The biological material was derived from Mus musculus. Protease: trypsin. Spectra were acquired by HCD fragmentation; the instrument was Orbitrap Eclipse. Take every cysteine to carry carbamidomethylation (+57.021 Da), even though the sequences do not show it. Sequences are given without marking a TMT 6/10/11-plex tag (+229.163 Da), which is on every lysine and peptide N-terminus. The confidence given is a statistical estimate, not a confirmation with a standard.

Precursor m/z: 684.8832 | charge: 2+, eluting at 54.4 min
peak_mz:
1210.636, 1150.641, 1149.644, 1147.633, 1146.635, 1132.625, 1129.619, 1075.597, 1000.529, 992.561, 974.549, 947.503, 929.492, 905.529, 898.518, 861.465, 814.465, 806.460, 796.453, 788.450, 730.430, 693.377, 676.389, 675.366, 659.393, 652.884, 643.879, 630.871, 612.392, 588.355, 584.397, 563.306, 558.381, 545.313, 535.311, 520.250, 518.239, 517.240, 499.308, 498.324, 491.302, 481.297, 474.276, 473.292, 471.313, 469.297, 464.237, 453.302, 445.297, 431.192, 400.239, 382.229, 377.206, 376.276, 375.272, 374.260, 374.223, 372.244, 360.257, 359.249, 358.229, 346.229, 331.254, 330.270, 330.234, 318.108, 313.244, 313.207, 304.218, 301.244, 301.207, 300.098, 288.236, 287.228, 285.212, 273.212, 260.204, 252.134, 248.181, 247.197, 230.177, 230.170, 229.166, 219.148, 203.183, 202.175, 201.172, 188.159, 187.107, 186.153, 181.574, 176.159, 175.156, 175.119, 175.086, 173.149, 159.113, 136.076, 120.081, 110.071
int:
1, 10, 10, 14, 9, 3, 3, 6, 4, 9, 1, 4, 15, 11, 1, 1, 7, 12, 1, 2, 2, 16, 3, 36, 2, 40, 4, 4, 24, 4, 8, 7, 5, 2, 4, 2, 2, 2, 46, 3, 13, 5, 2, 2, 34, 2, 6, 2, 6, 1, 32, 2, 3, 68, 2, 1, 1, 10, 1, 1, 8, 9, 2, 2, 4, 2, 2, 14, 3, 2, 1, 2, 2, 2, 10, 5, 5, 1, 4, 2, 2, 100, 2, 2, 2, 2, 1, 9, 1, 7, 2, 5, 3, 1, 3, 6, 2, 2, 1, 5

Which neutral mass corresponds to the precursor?
1367.752 Da = 2 × (m/z − 1.00728).

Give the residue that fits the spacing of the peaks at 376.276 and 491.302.
Subtraction gives 115.026, which matches the residue mass of aspartate (D) (115.027).

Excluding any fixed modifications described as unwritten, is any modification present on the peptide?
Yes. To report: oxidation on M1 and oxidation on W5.

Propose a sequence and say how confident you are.
M[Oxidation]SVIW[Oxidation]DK
P(correct): 90%

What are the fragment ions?
230.17: whole tag; 359.25: y1-NH3; 376.28: y1; 377.21: b1; 400.24: b2-CH4SO; 431.19: int IW[Oxidation]D; 464.24: b2; 473.29: y2-H2O; 474.28: y2-NH3; 491.30: y2; 499.31: b3-CH4SO; 535.31: a3; 563.31: b3; 612.39: b4-CH4SO; 652.88: parent-CH4SO++; 675.37: y3-H2O; 676.39: b4; 693.38: y3; 788.45: y4-H2O; 806.46: y4; 814.47: b5-CH4SO; 905.53: y5; 929.49: b6-CH4SO; 974.55: y6-H2O; 992.56: y6

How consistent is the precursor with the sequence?
Theoretical m/z = 684.8835, thus error = -0.5 ppm.

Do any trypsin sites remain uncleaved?
No missed sites.

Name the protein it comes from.
Dihydropyrimidinase-related protein 2 (Dpysl2, O08553), residues 362 to 368; number of other genes with the same peptide: 1.

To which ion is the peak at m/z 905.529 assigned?
The signal at m/z 905.529 corresponds to y5, namely the last 5 residues (VIWDK), charge 1+.